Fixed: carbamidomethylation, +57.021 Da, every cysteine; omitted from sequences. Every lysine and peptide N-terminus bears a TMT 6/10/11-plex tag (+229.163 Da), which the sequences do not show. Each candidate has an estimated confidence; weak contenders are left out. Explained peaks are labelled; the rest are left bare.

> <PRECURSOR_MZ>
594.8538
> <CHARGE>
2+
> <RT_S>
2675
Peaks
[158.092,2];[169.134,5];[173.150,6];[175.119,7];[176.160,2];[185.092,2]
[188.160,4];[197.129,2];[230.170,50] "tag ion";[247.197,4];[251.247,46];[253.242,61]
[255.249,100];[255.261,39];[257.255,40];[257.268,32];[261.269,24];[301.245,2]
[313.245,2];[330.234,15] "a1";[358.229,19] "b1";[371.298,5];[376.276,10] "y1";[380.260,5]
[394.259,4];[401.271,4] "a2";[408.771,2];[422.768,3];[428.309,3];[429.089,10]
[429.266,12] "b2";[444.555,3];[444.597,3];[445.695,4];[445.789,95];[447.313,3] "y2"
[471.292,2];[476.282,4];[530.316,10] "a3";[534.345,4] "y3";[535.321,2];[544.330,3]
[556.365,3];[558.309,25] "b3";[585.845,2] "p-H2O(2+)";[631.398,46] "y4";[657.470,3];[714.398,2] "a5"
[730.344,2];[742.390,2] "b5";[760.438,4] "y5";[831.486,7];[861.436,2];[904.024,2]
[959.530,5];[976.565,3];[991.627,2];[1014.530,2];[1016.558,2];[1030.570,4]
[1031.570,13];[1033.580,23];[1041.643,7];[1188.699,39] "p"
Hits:
  QAEPSAK (secure)
Modifications: only the fixed ones
Chemical formula: C46[13C]8H91N11[15N]2O16
Calculated mass: 1187.6916 Da
Error: +1.2 ppm
Matched intensity: 29%
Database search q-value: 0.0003
Source protein: Guanine nucleotide-binding protein-like 3 (A0A3Q2FRM4)
Residues: 101-107
Protein's organism: Cyprinodon variegatus
Neutral mass: 1187.693 Da
Stretches of unproven order: none

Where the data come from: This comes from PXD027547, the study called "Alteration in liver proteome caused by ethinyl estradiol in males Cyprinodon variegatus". The analysed material came from Cyprinodon variegatus. The sample: run type: fraction series; material: liver; sex: male; TMT mix: 5 ethinyl estradiol 100 ng/L pools and 5 solvent control (DMSO) pools; time: 7 days exposure. The digest was prepared with trypsin. The experiment used LTQ Orbitrap Elite as its mass spectrometer.